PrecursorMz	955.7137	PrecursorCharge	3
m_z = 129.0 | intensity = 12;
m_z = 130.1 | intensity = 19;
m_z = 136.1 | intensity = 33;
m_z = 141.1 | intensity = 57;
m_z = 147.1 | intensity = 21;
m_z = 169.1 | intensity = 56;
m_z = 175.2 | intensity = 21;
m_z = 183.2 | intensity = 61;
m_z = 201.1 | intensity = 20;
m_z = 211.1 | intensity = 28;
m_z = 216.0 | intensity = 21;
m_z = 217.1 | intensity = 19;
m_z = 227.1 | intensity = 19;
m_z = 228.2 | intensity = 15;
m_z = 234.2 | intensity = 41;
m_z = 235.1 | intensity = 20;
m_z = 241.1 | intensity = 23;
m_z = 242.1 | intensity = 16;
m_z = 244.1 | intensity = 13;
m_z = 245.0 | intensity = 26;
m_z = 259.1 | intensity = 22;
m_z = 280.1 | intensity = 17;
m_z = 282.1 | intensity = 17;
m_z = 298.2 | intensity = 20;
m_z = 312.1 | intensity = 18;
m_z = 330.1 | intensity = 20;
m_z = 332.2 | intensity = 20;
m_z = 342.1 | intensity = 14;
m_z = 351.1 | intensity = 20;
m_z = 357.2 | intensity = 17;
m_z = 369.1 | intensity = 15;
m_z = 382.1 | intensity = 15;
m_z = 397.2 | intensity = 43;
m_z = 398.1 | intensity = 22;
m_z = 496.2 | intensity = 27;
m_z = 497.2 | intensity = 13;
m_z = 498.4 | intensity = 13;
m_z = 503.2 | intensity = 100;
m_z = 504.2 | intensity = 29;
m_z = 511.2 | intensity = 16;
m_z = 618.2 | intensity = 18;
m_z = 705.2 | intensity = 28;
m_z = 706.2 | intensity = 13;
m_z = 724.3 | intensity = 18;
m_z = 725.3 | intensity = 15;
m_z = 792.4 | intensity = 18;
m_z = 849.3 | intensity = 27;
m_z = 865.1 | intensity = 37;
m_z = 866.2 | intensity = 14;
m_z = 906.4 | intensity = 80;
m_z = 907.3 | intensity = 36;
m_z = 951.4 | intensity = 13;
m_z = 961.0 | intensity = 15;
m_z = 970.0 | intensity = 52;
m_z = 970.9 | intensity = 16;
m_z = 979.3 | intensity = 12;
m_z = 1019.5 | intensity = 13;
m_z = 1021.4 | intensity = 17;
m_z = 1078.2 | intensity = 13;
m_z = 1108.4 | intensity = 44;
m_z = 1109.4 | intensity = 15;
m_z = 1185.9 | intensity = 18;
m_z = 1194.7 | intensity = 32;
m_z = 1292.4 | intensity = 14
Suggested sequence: APLSFTNPLHS[Phospho]DDS[Phospho]DSDGGSSDGAVTR (prob. 25%); or APLSFT[Phospho]NPLHS[Phospho]DDSDSDGGSSDGAVTR (prob. 20%); or APLS[Phospho]FTNPLHS[Phospho]DDSDSDGGSSDGAVTR (prob. 15%); or APLSFT[Phospho]NPLHSDDS[Phospho]DSDGGSSDGAVTR (prob. 15%); or other (prob. 25%)
Too few site-determining ions to place the modification firmly.
Assigned peaks, assuming the first: 175.2 = y1; 503.2 = y5; 618.2 = y6; 705.2 = y7; 792.4 = y8; 397.2 = y8++; 849.3 = y9; 906.4 = y10; 1021.4 = y11; 511.2 = y11++; 1108.4 = y12; 1019.5 = y19++; 1292.4 = y24++; 169.1 = b2; 282.1 = b3; 369.1 = b4; 259.1 = y2-NH3; 357.2 = y3-H2O; 351.1 = b4-H2O; 141.1 = a2; 504.2 = y5 M+1; 706.2 = y7 M+1; 907.3 = y10 M+1; 1109.4 = y12 M+1

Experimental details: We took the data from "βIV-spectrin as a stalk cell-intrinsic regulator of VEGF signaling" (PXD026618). The sample originates from Mus musculus. Experimental condition: material: endothelial cells; extract: phosphopeptide enrichment, TiO2. Source instrument: Orbitrap Fusion Lumos. Low-resolution MS/MS; allow 0.5 m/z on fragment masses.